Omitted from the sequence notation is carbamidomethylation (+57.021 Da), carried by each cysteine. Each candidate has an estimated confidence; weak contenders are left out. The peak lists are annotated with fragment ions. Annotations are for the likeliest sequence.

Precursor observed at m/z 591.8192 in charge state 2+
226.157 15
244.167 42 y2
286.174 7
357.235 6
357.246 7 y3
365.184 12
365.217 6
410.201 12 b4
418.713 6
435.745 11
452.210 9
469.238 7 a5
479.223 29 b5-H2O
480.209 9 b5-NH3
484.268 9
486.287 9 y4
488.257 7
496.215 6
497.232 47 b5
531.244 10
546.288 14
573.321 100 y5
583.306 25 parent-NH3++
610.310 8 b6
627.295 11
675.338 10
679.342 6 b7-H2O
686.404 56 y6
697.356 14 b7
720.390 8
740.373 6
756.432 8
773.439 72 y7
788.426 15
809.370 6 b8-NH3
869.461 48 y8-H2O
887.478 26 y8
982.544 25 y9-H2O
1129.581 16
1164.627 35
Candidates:
#1 [Glu->pyro-Glu]-EALNSLSELPK	leaning
Neutral mass: 1181.624 Da

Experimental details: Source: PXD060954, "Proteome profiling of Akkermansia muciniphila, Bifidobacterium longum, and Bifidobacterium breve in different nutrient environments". The sample was taken from Akkermansia muciniphila ATCC BAA-835. The peptides come from proteins digested with trypsin. Measurements were performed with timsTOF Pro as the instrument.